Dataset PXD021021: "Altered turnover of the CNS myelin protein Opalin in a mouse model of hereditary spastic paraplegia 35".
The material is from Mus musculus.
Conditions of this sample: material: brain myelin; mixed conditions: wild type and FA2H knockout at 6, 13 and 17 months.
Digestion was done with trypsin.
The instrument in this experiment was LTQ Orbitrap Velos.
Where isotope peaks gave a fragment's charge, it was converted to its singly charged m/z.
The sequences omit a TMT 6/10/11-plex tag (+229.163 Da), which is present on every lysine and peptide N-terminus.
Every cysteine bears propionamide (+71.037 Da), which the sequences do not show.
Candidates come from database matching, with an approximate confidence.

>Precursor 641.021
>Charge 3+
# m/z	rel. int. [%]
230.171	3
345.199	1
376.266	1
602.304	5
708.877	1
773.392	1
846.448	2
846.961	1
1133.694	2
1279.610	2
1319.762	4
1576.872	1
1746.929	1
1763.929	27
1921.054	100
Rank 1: DAADGEAKAEEK
Confidence in the match: 90%
Modifications: only the fixed ones
Chemical formula: C73[13C]12H140N17[15N]3O29
Calculated mass: 1920.0409 Da
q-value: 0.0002
Source protein: Brain acid soluble protein 1 (Basp1, Q91XV3)
Protein positions: 61-72
Taxon: Mus musculus
Precursor neutral mass: 1920.041 Da
Peaks accounted for:
230.171 cleaved tag
345.199 b1
602.304 b4
708.877 b10(2+)
773.392 b11(2+)
1133.694 y6
1319.762 y8
1576.872 y11
1921.054 parent